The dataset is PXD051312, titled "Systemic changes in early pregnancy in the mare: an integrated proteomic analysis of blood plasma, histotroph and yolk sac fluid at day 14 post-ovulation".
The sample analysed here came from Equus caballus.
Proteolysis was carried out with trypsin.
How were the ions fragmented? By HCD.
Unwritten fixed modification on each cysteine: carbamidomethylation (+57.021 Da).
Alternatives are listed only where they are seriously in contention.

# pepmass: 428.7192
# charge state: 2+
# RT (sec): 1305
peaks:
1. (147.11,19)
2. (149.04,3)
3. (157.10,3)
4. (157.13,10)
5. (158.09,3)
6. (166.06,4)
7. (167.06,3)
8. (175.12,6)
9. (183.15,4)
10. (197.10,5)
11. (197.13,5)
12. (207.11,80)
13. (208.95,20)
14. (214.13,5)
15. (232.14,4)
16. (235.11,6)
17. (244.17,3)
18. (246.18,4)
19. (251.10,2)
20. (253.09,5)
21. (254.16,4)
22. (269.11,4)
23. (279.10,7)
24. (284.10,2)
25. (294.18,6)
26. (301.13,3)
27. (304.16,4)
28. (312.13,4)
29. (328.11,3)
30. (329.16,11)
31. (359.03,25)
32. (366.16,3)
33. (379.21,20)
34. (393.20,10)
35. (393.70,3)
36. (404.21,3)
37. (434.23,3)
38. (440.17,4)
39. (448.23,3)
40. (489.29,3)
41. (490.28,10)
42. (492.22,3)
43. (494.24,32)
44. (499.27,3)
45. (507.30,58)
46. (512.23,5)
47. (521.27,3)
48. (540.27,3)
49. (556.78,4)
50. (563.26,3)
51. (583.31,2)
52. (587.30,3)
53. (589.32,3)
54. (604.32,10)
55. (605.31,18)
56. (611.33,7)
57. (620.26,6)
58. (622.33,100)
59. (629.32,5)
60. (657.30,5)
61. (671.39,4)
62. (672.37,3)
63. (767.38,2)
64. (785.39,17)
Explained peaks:
mz,ion
622.33,y5
207.11,a2
507.30,y4
147.11,y1
605.31,y5-NH3
785.39,y6
329.16,int DGR
393.20,y6 2+
604.32,y5-H2O
490.28,y4-NH3
279.10,int YD
294.18,y2
235.11,b2
214.13,int GR
254.16,y4 2+
492.22,int YDGR
489.29,y4-H2O
563.26,b5
767.38,y6-H2O
251.10,int YD-CO
Potential peptides:
1. AYDGRFK | high, 99%
Modifications: none
Monoisotopic mass: 855.4239 Da
Precursor mass error: -0.1 ppm
Matched intensity: 60%
Bond coverage: 5 of 6
Protein: Isocitrate dehydrogenase [NADP] (IDH2, A0A5F5PUT8)
Location: 277-283
Observed mass: 855.424 Da
Residues whose order the peaks leave open: G4-R5